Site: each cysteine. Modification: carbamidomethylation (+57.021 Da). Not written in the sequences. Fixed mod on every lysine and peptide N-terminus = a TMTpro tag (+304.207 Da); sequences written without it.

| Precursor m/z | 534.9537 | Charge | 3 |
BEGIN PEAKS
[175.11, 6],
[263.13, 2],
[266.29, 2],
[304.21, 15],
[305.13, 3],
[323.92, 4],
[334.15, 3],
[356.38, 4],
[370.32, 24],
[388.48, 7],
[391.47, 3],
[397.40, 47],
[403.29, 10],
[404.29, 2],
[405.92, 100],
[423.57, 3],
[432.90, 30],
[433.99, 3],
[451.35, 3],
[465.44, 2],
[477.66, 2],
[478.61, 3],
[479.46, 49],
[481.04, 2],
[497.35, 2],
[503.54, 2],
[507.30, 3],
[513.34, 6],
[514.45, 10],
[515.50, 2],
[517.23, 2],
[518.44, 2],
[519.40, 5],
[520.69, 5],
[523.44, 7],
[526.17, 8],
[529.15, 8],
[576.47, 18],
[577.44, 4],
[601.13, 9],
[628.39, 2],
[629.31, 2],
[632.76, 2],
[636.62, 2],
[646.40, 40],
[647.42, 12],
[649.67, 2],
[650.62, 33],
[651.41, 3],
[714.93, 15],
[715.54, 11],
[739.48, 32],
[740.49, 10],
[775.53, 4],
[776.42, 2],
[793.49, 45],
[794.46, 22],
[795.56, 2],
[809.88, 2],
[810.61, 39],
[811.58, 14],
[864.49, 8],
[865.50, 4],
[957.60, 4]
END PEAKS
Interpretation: TLGYAFDQVER
Chance of being right: 99%
Other contenders: none found
Precursor error: +1.2 ppm; Share of listed intensity explained: 85%; Bond coverage: 8 of 10; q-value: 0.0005; Protein match: Peptidase (DEJ46_07040, A0A5P2AMV1); Location: 289-299; Taxon: Streptomyces venezuelae; Measured neutral mass: 1601.839 Da
Marked peaks:
| m/z | ion |
|---|---|
| 175.11 | y1 |
| 304.21 | y2 |
| 403.29 | y3 |
| 646.40 | y5 |
| 323.92 | y5^2 |
| 793.49 | y6 |
| 397.40 | y6^2 |
| 864.49 | y7 |
| 432.90 | y7^2 |
| 514.45 | y8^2 |
| 519.40 | b2 |
| 576.47 | b3 |
| 739.48 | b4 |
| 370.32 | b4^2 |
| 810.61 | b5 |
| 405.92 | b5^2 |
| 957.60 | b6 |
| 479.46 | b6^2 |
| 601.13 | b8^2 |
| 650.62 | b9^2 |
| 714.93 | b10^2 |
| 513.34 | y4-18 |
| 628.39 | y5-18 |
| 629.31 | y5-17 |
| 404.29 | y3 isotope |
| 577.44 | b3 isotope |
| 647.42 | y5 isotope |
| 740.49 | b4 isotope |
| 794.46 | y6 isotope |
| 811.58 | b5 isotope |
| 865.50 | y7 isotope |

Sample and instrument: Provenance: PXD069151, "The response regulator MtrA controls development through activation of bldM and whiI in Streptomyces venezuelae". The analysed material came from Streptomyces venezuelae. Mycelium from 5-day agar colonies lysed (SDS, French press, boiling), methanol/chloroform precipitated, trypsin digested, TMT16plex (12 channels) labelled, pooled, high-pH reversed-phase fractionated, analysed on Orbitrap Eclipse with RTS. Digest: trypsin. The spectra come from Orbitrap Eclipse, and fragmentation was by CID. Fragments were measured at unit resolution, so match them within 0.5 m/z.